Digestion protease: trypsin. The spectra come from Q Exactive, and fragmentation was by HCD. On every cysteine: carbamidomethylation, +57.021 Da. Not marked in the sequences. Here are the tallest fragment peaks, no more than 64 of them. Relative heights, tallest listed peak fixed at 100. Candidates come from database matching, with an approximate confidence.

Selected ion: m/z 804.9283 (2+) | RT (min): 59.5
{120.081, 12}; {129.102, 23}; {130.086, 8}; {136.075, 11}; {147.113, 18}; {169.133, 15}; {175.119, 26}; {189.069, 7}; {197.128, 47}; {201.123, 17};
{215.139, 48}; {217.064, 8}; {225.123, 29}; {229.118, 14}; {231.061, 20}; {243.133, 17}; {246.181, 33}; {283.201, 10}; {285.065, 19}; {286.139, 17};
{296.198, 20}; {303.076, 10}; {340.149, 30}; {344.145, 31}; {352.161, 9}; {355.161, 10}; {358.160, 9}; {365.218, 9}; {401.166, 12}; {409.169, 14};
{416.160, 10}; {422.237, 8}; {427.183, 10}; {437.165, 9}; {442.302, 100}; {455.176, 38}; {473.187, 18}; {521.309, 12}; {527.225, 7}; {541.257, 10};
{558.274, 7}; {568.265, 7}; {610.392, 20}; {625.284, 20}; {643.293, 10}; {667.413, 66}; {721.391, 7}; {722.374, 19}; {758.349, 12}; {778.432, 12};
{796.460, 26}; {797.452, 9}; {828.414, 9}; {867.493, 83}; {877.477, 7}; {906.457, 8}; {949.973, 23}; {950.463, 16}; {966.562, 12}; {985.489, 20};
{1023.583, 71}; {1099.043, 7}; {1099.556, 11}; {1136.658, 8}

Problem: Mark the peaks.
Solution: 442.30 is y4 | 867.49 is y9 | 1023.58 is y11 | 667.41 is y7 | 215.14 is a2 | 197.13 is internal PV | 455.18 is b4-H2O | 246.18 is y2 | 344.15 is internal IDD | 340.15 is b3-H2O | 225.12 is b2-H2O | 796.46 is y8 | 129.10 is y1-H2O | 625.28 is b6-H2O | 231.06 is internal DD | 610.39 is y6 | 296.20 is internal PVV | 473.19 is b4 | 147.11 is y1 | 286.14 is internal DLG | 201.12 is internal ID-CO | 243.13 is b2 | 169.13 is internal PV-CO | 229.12 is internal ID | 401.17 is internal DDLG | 966.56 is y10 | 355.16 is internal AEGP | 643.29 is b6 | 358.16 is b3 | 365.22 is internal PAPV | 130.09 is y1-NH3 | 1136.66 is y12 | 568.27 is b5-H2O

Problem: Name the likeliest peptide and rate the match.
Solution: EIDDLGVAEGPAPVVK
ID confidence: confident
Close rivals: none

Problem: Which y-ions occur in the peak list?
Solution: y1, y2, y4, y6, y7, y8, y9, y10, y11 and y12.